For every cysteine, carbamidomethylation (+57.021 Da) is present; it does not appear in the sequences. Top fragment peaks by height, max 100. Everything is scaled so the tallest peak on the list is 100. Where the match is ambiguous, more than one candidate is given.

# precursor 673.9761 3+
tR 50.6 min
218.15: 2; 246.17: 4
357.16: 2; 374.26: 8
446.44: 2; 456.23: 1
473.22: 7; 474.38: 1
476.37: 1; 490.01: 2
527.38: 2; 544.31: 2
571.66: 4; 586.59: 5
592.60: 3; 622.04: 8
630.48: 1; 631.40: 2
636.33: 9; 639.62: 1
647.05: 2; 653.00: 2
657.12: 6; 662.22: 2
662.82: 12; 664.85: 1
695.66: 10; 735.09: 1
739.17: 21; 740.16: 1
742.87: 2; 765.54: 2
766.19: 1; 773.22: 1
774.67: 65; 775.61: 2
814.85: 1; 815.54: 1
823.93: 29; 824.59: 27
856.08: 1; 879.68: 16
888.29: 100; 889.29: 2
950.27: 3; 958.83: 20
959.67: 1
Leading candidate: NMQVASFTYSHMM[+15.9949]SLTR
ID confidence: 0.50
Next best: NMQVASFTYSHM[+15.9949]MSLTR (prob. 0.45)
Observed mass: 2018.906 Da
Assigned peaks, assuming the first: y15^2 888.29, y13^2 774.67, y14^2 823.93, y12^2 739.17, y15-NH3^2 or b8 879.68, y11^2 695.66, y16^3 636.33, y10^2 622.04, b3 374.26, b4 473.22, y9^2 571.66, b2 246.17, y15^3 592.60, b4 13C 474.38

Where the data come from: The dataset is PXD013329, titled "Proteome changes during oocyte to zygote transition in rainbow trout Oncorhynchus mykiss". This one is from Oncorhynchus mykiss. The proteins had been digested by trypsin. The fragmentation method was CID, and the measurements were made on LTQ Orbitrap Elite. Fragments were measured at unit resolution, so match them within 0.5 m/z.